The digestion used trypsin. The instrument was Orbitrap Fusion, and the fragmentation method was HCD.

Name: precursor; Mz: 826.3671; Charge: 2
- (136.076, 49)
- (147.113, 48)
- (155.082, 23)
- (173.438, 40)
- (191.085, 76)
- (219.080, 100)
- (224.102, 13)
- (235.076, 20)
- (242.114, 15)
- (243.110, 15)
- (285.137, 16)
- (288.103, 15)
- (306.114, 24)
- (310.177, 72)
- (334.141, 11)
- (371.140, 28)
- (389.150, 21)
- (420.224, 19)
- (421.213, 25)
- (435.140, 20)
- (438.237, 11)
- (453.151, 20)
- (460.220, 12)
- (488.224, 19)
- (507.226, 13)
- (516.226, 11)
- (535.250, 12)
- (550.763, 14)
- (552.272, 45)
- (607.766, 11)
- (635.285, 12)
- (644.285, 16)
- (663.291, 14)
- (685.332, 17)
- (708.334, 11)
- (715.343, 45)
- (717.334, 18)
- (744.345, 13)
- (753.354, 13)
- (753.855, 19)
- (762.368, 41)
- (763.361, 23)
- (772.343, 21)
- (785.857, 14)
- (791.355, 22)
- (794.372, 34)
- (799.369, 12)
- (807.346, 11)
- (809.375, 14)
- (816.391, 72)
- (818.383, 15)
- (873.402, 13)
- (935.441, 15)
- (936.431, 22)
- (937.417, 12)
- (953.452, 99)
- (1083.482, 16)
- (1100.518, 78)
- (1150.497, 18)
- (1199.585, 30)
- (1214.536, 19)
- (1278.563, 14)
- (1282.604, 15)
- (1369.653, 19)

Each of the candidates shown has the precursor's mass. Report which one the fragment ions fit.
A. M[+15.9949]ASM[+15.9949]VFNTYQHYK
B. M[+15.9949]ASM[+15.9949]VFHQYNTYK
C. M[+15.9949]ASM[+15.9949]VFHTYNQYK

C fits best.

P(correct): 99%
Identified fragments: 147.113 [y1], 310.177 [y2], 438.237 [y3], 552.272 [y4], 715.343 [y5], 816.391 [y6], 953.452 [y7], 1100.518 [y8], 550.763 [y8(2+)], 1199.585 [y9], 717.334 [y11(2+)], 219.080 [b2], 306.114 [b3], 453.151 [b4], 420.224 [y3-H2O], 421.213 [y3-NH3], 535.250 [y4-NH3], 799.369 [y6-NH3], 935.441 [y7-H2O], 936.431 [y7-NH3], 1083.482 [y8-NH3], 1369.653 [y11-CH4SO], 685.332 [y11-CH4SO(2+)], 708.334 [y11-H2O(2+)], 744.345 [y12-NH3(2+)], 155.082 [b2-CH4SO], 242.114 [b3-CH4SO], 288.103 [b3-H2O], 389.150 [b4-CH4SO], 435.140 [b4-H2O], 635.285 [b6-CH4SO], 772.343 [b7-CH4SO], 1150.497 [b10-CH4SO], 1278.563 [b11-CH4SO], 191.085 [a2], 794.372 [precursor-CH4SO(2+)], 235.076 [SM[+15.9949] internal], 243.110 [NQ internal], 285.137 [FH internal], 136.076 [imm(Y)]